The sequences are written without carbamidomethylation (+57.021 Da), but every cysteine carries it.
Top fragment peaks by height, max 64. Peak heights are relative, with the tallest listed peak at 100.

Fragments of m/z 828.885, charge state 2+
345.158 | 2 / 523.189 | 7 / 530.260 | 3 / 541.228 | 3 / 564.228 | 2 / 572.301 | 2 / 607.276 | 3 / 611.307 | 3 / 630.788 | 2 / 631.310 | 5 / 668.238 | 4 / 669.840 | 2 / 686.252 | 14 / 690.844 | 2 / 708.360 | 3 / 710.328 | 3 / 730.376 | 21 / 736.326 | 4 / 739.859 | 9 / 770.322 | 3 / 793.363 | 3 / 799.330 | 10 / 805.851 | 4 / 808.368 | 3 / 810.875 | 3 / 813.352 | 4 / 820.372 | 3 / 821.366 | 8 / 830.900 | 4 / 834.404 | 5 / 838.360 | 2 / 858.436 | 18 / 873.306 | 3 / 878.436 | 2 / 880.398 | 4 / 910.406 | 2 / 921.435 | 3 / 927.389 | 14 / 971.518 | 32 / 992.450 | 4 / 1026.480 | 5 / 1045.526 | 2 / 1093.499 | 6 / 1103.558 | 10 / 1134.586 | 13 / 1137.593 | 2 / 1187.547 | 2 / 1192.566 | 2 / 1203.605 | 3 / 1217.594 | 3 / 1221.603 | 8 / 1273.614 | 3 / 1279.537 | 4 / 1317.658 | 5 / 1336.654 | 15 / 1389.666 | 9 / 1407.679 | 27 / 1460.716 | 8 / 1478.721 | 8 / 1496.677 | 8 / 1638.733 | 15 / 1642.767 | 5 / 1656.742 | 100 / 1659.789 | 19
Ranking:
- KADGSATVQLYSDAAC: almost certain, 99%
Mods: only the fixed ones; Formula: C68H109N19O27S; Theoretical neutral mass: 1655.7461 Da; Intensity explained: 46%; Bond coverage: 10 of 15; From protein: Uncharacterized protein (L915_08515, W2GXD3); Specificity: one end was not made by the enzyme
Ions assigned:
m/z 523.189: y5
m/z 530.260: b6
m/z 611.307: b12++
m/z 631.310: b7
m/z 668.238: y6-H2O
m/z 686.252: y6
m/z 730.376: b8
m/z 739.859: b15++
m/z 799.330: y7
m/z 820.372: parent-NH3++
m/z 858.436: b9
m/z 927.389: y8
m/z 971.518: b10
m/z 1134.586: b11
m/z 1203.605: b12-H2O
m/z 1221.603: b12
m/z 1336.654: b13
m/z 1389.666: b14-H2O
m/z 1407.679: b14
m/z 1460.716: b15-H2O
m/z 1478.721: b15

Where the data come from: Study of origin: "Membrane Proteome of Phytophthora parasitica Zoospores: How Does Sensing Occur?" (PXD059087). The specimen is from Phytophthora nicotianae. Sample conditions: material: zoospore flagella membrane fraction; time: zoospore stage; medium: V8 liquid medium, then 2% water agar for 7 days, zoospores released in water; extract: membrane-enriched (Mem-PER), SDS-PAGE gel band in-gel tryptic digest. Cleavage enzyme: trypsin. The experiment used timsTOF Pro as its mass spectrometer.